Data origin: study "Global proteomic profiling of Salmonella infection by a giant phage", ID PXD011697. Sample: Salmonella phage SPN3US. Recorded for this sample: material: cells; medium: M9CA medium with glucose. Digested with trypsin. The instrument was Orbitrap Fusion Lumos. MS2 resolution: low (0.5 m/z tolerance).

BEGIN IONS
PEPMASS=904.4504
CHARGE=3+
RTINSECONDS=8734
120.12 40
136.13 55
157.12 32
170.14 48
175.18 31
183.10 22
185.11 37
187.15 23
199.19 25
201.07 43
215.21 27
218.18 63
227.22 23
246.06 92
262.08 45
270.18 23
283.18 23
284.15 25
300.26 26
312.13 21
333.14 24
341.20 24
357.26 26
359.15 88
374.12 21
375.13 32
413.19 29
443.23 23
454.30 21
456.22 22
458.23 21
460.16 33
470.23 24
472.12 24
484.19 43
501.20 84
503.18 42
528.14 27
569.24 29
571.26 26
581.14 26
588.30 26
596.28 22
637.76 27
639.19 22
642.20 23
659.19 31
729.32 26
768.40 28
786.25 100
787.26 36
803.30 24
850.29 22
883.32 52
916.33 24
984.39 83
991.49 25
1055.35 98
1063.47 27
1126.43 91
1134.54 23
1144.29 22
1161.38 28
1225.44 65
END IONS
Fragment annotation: 175.18 y1 +R | 501.20 y4 +PQT | 729.32 y6 +PM | 786.25 y7 +G | 883.32 y8 +D[Dehydrated] | 984.39 y9 +T | 1055.35 y10 +A | 528.14 y10^2 | 1126.43 y11 +A | 1225.44 y12 +V | 246.06 b2 +NM | 359.15 b3 +I | 460.16 b4 +T | 588.30 b6 +GA | 659.19 b7 +A | 1161.38 b12 | 581.14 b12^2 | 637.76 b13^2 +I | 484.19 y4-NH3 | 768.40 y7-H2O | 571.26 b6-NH3 | 642.20 b7-NH3
Leading candidate: NMITGAAQMDGAILVVAATD[Dehydrated]GPMPQTR (high)
Modifications: dehydration on D20 | Calculated monoisotopic mass: 2710.3241 Da | Backbone bonds with an ion: 16 of 26 | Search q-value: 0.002